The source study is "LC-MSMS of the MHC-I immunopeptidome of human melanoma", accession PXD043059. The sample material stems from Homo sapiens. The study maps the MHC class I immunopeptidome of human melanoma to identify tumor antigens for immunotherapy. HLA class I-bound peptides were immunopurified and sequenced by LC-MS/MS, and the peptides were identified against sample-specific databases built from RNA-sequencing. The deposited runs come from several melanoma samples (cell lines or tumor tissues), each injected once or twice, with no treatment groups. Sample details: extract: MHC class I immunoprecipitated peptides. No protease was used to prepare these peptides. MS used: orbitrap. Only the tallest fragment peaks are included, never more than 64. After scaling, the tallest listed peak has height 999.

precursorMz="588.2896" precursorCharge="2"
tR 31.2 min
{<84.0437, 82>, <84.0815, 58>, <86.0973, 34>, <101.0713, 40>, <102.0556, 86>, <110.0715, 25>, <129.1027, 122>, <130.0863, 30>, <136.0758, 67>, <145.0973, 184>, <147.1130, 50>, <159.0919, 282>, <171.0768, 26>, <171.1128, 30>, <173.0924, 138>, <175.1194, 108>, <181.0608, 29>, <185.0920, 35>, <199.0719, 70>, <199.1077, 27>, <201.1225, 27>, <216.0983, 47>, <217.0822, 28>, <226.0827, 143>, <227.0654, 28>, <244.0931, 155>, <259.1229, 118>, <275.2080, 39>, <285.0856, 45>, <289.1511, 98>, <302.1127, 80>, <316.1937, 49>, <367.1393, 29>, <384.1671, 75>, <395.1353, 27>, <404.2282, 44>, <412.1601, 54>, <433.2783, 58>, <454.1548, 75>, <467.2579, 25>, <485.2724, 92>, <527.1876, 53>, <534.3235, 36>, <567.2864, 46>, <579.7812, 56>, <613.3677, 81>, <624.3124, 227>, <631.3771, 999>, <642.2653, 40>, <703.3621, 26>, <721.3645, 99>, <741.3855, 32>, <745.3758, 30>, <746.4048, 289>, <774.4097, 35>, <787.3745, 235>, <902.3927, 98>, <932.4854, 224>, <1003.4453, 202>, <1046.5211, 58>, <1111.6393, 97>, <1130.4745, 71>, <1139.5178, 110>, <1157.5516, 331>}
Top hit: ENWDPTGTKK
Match probability: 99%
Not ruled out: none in contention
PTMs: none | Elemental formula: C51H78N14O18 | Theoretical neutral mass: 1174.5619 Da | Matched intensity: 52% | Bonds covered: 8 of 9 | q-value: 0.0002 | Observed mass: 1174.565 Da | Stretches of unproven order: G7-T8
Peak identities: 84.0437 imm. E-H2O, 84.0815 imm. K-NH3, 102.0556 a_1, 129.1027 y_1-H2O, 130.0863 y_1-NH3, 147.1130 y_1, 159.0919 imm. W, 171.1128 internal-PT-CO, 199.1077 internal-PT, 216.0983 a_2, 226.0827 b_2-H2O, 227.0654 b_2-NH3, 244.0931 b_2, 275.2080 y_2, 302.1127 internal-WD, 316.1937 y_6 2+, 412.1601 b_3-H2O, 433.2783 y_4, 485.2724 internal-PTGTK, 527.1876 b_4-H2O, 534.3235 y_5, 579.7812 precursor-NH3 2+, 613.3677 y_6-H2O, 631.3771 y_6, 746.4048 y_7, 932.4854 y_8, 1046.5211 y_9
Likely also present: TATDYGYTQR [z=2] - 173.0924 b_2, 175.1194 y_1, 404.2282 y_3, 567.2864 y_4, 624.3124 y_5, 787.3745 y_6, 1003.4453 y_8